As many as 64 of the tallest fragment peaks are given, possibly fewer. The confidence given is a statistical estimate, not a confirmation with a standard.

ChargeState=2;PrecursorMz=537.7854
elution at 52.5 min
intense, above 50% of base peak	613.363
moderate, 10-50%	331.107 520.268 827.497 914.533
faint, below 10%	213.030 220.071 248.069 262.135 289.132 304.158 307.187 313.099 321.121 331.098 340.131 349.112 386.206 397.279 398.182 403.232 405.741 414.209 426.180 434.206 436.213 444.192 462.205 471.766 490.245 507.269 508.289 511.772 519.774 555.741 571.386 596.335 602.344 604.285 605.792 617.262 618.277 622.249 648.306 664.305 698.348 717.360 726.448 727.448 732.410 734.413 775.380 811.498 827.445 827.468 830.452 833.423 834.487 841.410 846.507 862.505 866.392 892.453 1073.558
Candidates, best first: {"C(+57.02)STLPLIRD": "99%"}
Formula: C45H79N13O15S; Calculated monoisotopic mass: 1073.5539 Da; Share of listed intensity explained: 55%; Bond coverage: 5 of 8; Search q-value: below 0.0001; Precursor neutral mass: 1073.556 Da
Annotated peaks: {"y5": 613.363, "y7": 827.497, "y8": 914.533, "b3-H2O": 331.107, "b4": 462.205, "y6": 726.448, "y5-NH3": 596.335, "b3": 349.112, "y7-NH3 2+": 405.741, "b4-H2O": 444.192, "a3": 321.121, "b2": 248.069, "y5 2+": 307.187, "a2": 220.071, "y3": 403.232, "a4": 434.206, "y3-NH3": 386.206}

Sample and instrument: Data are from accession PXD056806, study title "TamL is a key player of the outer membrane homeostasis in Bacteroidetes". Sample origin: Flavobacterium johnsoniae. Sample details: medium: CYE medium. Digestion was done with trypsin. Spectrometer: timsTOF Pro.